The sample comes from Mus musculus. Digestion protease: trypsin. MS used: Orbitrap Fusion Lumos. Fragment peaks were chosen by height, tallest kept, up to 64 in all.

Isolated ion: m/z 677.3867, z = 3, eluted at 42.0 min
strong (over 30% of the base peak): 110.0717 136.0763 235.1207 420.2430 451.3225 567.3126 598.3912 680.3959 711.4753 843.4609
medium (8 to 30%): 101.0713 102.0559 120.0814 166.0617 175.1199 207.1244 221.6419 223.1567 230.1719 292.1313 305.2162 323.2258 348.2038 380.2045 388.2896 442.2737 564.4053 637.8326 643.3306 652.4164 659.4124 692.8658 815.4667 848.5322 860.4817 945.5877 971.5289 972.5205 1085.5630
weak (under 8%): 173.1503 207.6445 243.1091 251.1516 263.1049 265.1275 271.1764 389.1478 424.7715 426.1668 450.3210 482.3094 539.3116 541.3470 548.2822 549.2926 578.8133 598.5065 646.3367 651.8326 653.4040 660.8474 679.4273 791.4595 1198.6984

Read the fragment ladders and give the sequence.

The precursor appears at m/z 677.3867 with charge 3+; its neutral mass is 2029.138 Da.

y ladder as read from the C-terminus, with water plus a proton (19.018) as the base:
y1 451.3225: +432.3047 = K(+304.21)
y2 598.3912: +147.0687 = F
y3 711.4753: +113.0841 = L/I
y4 848.5322: +137.0569 = H
y5 945.5877: +97.0555 = P
Going from the last y ion to the whole peptide (MH+): 1084.56 = an unassigned stretch

b series | from N-terminus | start H+ (1.007):
b1 420.2430: +419.2357 = D with the terminal +304.21
b2 567.3126: +147.0696 = F
b3 680.3959: +113.0833 = L/I
b4 843.4609: +163.0650 = Y
b5 971.5289: +128.0680 = Q
b6 1085.5630: +114.0341 = N

So the match is (tmtpro)-DFIYQNPHIFK(tmtpro), and its mass works out to 2029.128 Da. Telling L from I takes more than these masses.

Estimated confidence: 99%
Annotation: 451.3225 y1 | 598.3912 y2 | 711.4753 y3 | 848.5322 y4 | 424.7715 y4++ | 945.5877 y5 | 420.2430 b1 | 567.3126 b2 | 680.3959 b3 | 843.4609 b4 | 971.5289 b5 | 1085.5630 b6 | 651.8326 b8-NH3++ | 539.3116 a2 | 815.4667 a4 | 207.1244 int PH-CO | 223.1567 int HI-CO | 235.1207 int PH | 243.1091 int QN | 251.1516 int HI | 292.1313 int YQ | 348.2038 int PHI | 101.0713 imm Q | 110.0717 imm H | 120.0814 imm F | 136.0763 imm Y | 305.2162 whole tag